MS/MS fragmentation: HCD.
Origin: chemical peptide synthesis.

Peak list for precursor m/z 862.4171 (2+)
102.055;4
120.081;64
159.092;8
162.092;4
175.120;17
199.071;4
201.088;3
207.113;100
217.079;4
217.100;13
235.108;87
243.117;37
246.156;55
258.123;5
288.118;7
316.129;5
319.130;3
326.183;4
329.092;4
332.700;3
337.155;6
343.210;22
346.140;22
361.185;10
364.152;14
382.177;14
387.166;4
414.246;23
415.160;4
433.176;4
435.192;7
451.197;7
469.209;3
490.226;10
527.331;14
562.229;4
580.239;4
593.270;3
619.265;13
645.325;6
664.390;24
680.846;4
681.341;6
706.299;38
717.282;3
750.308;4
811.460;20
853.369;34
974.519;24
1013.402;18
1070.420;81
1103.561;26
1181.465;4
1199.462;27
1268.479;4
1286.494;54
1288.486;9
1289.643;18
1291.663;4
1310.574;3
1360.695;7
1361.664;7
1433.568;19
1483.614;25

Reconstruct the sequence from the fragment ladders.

Taking the precursor at m/z 862.4171 with its charge of 2+, we get a neutral mass of 1722.820 Da.

The y-ion series, read from the C-terminus, with a start of 19.018 (water plus a proton):
y1 175.120: +156.102 = R
y2 246.156: +71.036 = A
y3 343.210: +97.054 = P
y4 414.246: +71.036 = A
y5 527.331: +113.085 = L/I
y6 664.390: +137.059 = H
y7 811.460: +147.070 = F
y8 974.519: +163.059 = Y
y9 1103.561: +129.042 = E
y10 1289.643: +186.082 = W
y11 1360.695: +71.052 = A
The last y ion falls 363.13 short of MH+, which corresponds to residues not identified by this step

The b ladder begins at 1.007 (a proton) and is read from the N-terminus:
b2 235.108: +234.101 = a gap (could be A + Y, or F + S, or H + P, in either order)
b3 364.152: +129.044 = E
b4 435.192: +71.040 = A
b6 750.308: +315.116 = a gap (could be E + W, in either order)
b? 1310.574: +560.266 = residues not identified by this step

Result: [234.101]EAWEYFHLAPAR, incomplete where a mass is shown. Each L may be isoleucine.

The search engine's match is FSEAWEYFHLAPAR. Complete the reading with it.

234.101: FS, 234.100 by calculation
Whole peptide: calculated 1722.815 Da, measured 1722.820.

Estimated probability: 99%
Fragment matches: 207.11 = a2, 235.11 = b2, 120.08 = imm F, 246.16 = y2, 1103.56 = y9, 974.52 = y8, 664.39 = y6, 414.25 = y4, 346.14 = b3-H2O, 343.21 = y3, 811.46 = y7, 1289.64 = y10, 175.12 = y1, 527.33 = y5, 364.15 = b3, 217.10 = b2-H2O, 159.09 = imm W, 435.19 = b4, 288.12 = int. SEA, 1360.70 = y11, 645.33 = y10^2+, 258.12 = int. AW, 316.13 = int. WE, 680.85 = y11^2+, 387.17 = int. EAW, 750.31 = b6, 102.06 = imm E, 326.18 = y3-NH3, 1310.57 = b10, 201.09 = int. EA